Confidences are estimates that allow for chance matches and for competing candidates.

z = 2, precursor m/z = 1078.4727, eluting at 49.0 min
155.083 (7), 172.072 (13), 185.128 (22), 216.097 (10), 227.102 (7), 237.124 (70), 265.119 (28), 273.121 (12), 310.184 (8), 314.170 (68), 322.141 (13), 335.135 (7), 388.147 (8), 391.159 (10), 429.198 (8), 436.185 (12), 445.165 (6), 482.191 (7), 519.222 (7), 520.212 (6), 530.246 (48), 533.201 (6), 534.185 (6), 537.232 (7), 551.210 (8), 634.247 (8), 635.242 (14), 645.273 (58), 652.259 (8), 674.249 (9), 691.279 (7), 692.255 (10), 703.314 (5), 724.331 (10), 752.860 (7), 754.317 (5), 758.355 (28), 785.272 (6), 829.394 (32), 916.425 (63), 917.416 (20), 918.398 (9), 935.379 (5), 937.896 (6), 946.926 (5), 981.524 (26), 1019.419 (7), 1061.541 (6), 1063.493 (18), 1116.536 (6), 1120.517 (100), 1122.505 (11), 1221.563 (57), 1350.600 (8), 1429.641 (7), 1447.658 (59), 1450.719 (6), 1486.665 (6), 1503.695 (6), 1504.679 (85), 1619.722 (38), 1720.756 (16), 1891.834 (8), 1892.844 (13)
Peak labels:
185.128: y1
314.170: y2
429.198: y3
530.246: y4
645.273: y5
758.355: y6
829.394: y7
916.425: y8
1063.493: y9
1120.517: y10
1221.563: y11
1350.600: y12
1447.658: y13
724.331: y13++
1504.679: y14
1619.722: y15
1720.756: y16
1891.834: y18
265.119: b2
322.141: b3
436.185: b4
537.232: b5
652.259: b6
935.379: b9
1429.641: y13-H2O
1486.665: y14-H2O
937.896: y18-NH3++
519.222: b5-H2O
634.247: b6-H2O
692.255: b7-NH3
237.124: a2
155.083: internal GP
172.072: internal GN
216.097: internal NT
227.102: internal PE
273.121: internal GNT
335.135: internal YGN
388.147: internal GNTD
1892.844: y18 iso1
Best hit: TYGNTDGPETGFSAIDTDER(+10.01)
Reliability: confident, 99%
Alternative assignments: none
Mods: a heavy SILAC label on R20
Precursor mass error: +4.2 ppm
Backbone bonds with an ion: 18 of 19
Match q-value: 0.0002
Protein match: Cyclin-dependent kinase 12 (CDK12, Q9NYV4)
Location: 1337-1356
Order not shown by the fragments: T1-Y2

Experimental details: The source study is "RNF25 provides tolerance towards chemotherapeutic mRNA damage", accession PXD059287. The sample derives from Homo sapiens. The sample: strain: HAP1; material: cells; dose: 5 µM; time: 4 hours; extract: diGly (ubiquitin remnant) peptide enrichment. The sample was digested using trypsin. The peptide ions were fragmented by HCD; the mass spectrometer was Q Exactive Plus.